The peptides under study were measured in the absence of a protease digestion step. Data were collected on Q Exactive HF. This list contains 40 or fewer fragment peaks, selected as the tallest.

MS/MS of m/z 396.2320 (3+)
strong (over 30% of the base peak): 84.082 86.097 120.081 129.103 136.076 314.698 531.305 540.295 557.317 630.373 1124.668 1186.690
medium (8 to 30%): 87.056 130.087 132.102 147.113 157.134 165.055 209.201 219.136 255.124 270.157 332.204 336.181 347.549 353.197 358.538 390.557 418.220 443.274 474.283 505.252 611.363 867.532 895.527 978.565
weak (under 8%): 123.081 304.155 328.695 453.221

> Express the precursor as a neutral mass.
1185.674 Da, from (m/z − 1.00728) × 3.

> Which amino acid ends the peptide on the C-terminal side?
L/I, that is, leucine or isoleucine.

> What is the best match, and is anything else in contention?
1. ARSKNVGWRL (99%)

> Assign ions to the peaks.
| m/z | ion |
|---|---|
| 84.082 | immonium K-NH3 |
| 86.097 | immonium L/I |
| 87.056 | immonium N |
| 132.102 | y1+ |
| 270.157 | b5-H2O++ |
| 328.695 | b6++ |
| 390.557 | prec-NH3+++ |
| 443.274 | b4+ |
| 474.283 | y3+ |
| 531.305 | y4+ |
| 540.295 | b5-NH3+ |
| 557.317 | b5+ |
| 630.373 | y5+ |
| 1186.690 | prec+ |